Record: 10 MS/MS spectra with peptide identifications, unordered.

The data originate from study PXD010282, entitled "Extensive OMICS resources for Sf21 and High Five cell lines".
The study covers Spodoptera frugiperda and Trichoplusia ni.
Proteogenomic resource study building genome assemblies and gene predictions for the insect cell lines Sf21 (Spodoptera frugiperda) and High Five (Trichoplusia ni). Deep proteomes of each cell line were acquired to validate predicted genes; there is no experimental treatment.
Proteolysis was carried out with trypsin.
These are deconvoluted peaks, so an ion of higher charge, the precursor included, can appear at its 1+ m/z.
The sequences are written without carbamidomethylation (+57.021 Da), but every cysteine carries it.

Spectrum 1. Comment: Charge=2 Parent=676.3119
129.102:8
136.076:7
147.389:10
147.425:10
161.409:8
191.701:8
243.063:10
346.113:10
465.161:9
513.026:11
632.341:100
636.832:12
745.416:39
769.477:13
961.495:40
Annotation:
632.34,y6
745.42,y7
961.50,y9
Sequences that fit:
1. ENM(+15.99)DTLGAEISR, fairly high
Order taken from the database: E1-M3, D4-T5, G7-R12

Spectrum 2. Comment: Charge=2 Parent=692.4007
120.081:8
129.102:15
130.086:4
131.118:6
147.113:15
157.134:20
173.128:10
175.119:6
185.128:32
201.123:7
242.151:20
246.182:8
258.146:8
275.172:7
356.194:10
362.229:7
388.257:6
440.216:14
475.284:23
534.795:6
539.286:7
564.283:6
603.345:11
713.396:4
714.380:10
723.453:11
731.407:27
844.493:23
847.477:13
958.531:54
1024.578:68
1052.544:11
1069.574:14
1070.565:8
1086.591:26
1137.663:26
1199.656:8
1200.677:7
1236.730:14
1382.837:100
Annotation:
147.11,y1
275.17,y2
388.26,y3
475.28,y4
603.35,y5
731.41,y6
844.49,y7
958.53,y8
1086.59,y9
185.13,b2
129.10,y1-H2O
130.09,y1-NH3
258.15,y2-NH3
713.40,y6-H2O
714.38,y6-NH3
1069.57,y9-NH3
534.80,y9-H2O²⁺
157.13,a2
173.13,int SI-CO
201.12,int SI
242.15,int LQ
356.19,int LQN
Sequences that fit:
1. ALLQNIQQSIQK, high
Order taken from the database: A1-L2

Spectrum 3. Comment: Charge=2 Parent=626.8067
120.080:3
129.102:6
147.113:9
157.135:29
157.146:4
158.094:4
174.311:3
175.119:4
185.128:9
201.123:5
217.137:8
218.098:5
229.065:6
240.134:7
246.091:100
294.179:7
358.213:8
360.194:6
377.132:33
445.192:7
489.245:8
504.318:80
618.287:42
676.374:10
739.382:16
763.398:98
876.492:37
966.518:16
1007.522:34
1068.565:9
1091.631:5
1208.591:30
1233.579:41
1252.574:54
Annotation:
147.11,y1
294.18,y2
504.32,y4
763.40,y7
1007.52,y9
246.09,b2
377.13,b3
129.10,y1-H2O
229.07,b2-NH3
218.10,a2
201.12,int IS
358.21,int PLF
120.08,imm(F)
Sequences that fit:
1. MNMISGDPLFK, high
Order taken from the database: M1-N2, S5-D7, P8-L9

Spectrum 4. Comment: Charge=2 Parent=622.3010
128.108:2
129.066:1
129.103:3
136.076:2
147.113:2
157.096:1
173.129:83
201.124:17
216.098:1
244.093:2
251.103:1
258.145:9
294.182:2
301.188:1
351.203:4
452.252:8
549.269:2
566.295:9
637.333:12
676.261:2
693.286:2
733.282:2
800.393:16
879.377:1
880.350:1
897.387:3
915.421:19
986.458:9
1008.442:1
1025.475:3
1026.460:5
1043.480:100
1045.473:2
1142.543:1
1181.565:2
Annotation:
147.11,y1
294.18,y2
351.20,y3
452.25,y4
566.30,y5
637.33,y6
800.39,y7
915.42,y8
986.46,y9
1043.48,y10
1142.54,y11
201.12,b2
258.15,b3
129.10,y1-H2O
549.27,y5-NH3
1025.48,y10-H2O
1026.46,y10-NH3
173.13,a2
129.07,int GA
157.10,int VG
216.10,int NT
244.09,int GAD
136.08,imm(Y)
Sequences that fit:
1. TVGADYANTGFK, high
Order taken from the database: none

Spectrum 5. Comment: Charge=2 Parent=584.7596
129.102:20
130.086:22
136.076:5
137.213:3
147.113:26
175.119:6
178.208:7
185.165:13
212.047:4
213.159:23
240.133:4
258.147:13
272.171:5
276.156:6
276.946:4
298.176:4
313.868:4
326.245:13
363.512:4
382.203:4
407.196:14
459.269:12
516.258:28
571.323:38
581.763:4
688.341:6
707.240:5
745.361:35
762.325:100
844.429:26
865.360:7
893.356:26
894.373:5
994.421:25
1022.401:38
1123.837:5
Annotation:
147.11,y1
276.16,y2
407.20,y3
516.26,b4
762.33,b6
893.36,b7
1022.40,b8
129.10,y1-H2O
130.09,y1-NH3
258.15,y2-H2O
Sequences that fit:
1. RFPDMDMEK, high
Order taken from the database: R1-D4, M5-D6

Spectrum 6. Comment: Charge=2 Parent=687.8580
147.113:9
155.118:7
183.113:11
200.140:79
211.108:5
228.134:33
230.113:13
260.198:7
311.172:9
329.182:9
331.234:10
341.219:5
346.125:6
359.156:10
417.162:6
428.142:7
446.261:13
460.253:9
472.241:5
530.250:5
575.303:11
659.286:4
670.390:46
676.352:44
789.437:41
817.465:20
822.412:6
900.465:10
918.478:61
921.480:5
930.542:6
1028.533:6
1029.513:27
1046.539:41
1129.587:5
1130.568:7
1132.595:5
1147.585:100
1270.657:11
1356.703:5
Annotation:
147.11,y1
260.20,y2
331.23,y3
446.26,y4
575.30,y5
676.35,y6
789.44,y7
918.48,y8
1046.54,y9
1147.59,y10
228.13,b2
329.18,b3
900.47,y8-H2O
1028.53,y9-H2O
1029.51,y9-NH3
1130.57,y10-NH3
211.11,b2-NH3
311.17,b3-H2O
200.14,a2
230.11,int TQ
346.13,int TED
359.16,int TQE
417.16,int TEDA
472.24,int LTQE
Sequences that fit:
1. NLTQEITEDALK, high
Order taken from the database: N1-L2

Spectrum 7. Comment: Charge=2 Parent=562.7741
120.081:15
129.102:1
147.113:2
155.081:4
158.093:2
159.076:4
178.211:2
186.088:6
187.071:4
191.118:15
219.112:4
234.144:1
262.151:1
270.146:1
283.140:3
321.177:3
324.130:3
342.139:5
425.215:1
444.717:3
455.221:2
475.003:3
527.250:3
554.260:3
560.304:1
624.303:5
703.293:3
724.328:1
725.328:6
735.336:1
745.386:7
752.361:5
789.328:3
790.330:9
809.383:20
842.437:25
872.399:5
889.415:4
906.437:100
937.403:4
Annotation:
147.11,y1
234.14,y2
321.18,y3
624.30,y6
752.36,y7
809.38,y8
906.44,y9
527.25,y10²⁺
219.11,b2
129.10,y1-H2O
560.30,y6-CH4SO
735.34,y7-NH3
745.39,y8-CH4SO
842.44,y9-CH4SO
889.42,y9-NH3
444.72,y9-H2O²⁺
191.12,a2
554.26,prec-NH3²⁺
155.08,int PG
158.09,int GQ-CO
186.09,int GQ
283.14,int PGQ
120.08,imm(F)
Sequences that fit:
1. AFPGQGM(+15.99)VSSK, high
Order taken from the database: G6-V8

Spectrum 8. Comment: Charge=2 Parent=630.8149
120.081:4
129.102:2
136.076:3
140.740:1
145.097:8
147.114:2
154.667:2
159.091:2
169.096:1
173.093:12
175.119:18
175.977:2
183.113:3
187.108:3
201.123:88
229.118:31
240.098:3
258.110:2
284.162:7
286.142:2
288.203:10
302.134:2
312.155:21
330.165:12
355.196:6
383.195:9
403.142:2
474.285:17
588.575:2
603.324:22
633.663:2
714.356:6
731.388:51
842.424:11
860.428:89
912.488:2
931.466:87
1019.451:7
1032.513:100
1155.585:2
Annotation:
175.12,y1
288.20,y2
474.29,y3
603.32,y4
731.39,y5
860.43,y6
931.47,y7
1032.51,y8
229.12,b2
330.17,b3
714.36,y5-NH3
842.42,y6-H2O
312.16,b3-H2O
383.20,b4-H2O
201.12,a2
145.10,int TA-CO
173.09,int TA
240.10,int EQ-H2O
258.11,int EQ
302.13,int TAE
159.09,imm(W)
Sequences that fit:
1. DLTAEQEWLR, high
Order taken from the database: D1-L2

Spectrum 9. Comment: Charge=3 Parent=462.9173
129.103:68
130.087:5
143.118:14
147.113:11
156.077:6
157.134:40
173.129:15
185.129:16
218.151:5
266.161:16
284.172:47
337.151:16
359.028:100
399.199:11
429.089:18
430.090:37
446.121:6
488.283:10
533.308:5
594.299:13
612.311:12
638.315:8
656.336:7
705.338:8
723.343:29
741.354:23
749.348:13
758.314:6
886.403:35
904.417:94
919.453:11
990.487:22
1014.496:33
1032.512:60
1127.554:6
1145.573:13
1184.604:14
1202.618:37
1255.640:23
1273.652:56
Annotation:
147.11,y1
284.17,y2
399.20,y3
612.31,y5
741.35,y6
904.42,y7
1032.51,y8
1202.62,y10
1273.65,y11
185.13,b2
129.10,y1-H2O
130.09,y1-NH3
266.16,y2-H2O
594.30,y5-H2O
723.34,y6-H2O
886.40,y7-H2O
1014.50,y8-H2O
1184.60,y10-H2O
1255.64,y11-H2O
157.13,a2
Sequences that fit:
1. LAGIKYENVDHK, high
Order taken from the database: G3-I4, N8-V9

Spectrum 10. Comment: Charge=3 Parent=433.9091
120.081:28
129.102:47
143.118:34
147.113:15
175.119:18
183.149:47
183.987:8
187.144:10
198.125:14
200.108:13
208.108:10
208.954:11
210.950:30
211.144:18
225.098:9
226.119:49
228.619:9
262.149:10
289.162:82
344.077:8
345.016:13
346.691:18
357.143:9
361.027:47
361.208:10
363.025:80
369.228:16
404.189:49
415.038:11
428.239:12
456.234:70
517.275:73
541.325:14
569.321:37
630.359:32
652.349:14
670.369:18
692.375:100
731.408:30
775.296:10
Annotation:
175.12,y1
289.16,y2
404.19,y3
517.28,y4
630.36,y5
731.41,y6
200.11,b3²⁺
456.23,b4
228.62,b4²⁺
569.32,b5
670.37,b6
652.35,b6-H2O
541.33,a5
428.24,prec-NH3³⁺
Sequences that fit:
1. RNQGLTLLDNR, high
Order taken from the database: R1-Q3